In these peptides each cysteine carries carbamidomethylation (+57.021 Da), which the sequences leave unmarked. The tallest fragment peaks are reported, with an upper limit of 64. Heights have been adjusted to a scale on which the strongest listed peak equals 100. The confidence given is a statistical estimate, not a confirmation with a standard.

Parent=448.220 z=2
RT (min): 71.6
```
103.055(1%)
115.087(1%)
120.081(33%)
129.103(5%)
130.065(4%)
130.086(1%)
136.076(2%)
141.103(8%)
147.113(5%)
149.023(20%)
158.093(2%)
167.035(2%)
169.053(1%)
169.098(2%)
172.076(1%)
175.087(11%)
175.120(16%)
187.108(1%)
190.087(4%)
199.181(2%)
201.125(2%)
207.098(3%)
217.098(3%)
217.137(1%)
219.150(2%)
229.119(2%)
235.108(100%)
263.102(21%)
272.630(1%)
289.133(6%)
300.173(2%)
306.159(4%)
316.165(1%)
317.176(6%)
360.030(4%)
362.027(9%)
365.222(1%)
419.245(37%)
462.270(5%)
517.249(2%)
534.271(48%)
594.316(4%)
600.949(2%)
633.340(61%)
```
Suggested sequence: DFVDLMR (99%)
PTMs: none | Elemental formula: C39H62N10O12S | Monoisotopic mass: 894.4269 Da | Bond coverage: 5 of 6 | From protein: Citrate synthase (Cs2, Q95TZ4) | Location: 251-257 | Measured neutral mass: 894.425 Da | Residues whose order the peaks leave open: D1-F2
Marked peaks: 120.08 -> immonium F, 158.09 -> y1-NH3+, 175.12 -> y1+, 201.13 -> int(DL-CO), 229.12 -> int(DL), 235.11 -> a2+, 263.10 -> b2+, 289.13 -> y2-NH3+, 306.16 -> y2+, 317.18 -> y5++, 419.25 -> y3+, 517.25 -> y4-NH3+, 534.27 -> y4+, 633.34 -> y5+

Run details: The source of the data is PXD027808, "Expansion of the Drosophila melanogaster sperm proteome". Sample origin: Drosophila melanogaster. Sample details: strain: w1118; material: sperm from seminal vesicles; time: 7 days old; medium: cornmeal medium. Proteins were cut into peptides with trypsin. Mass spectrometer used: Q Exactive.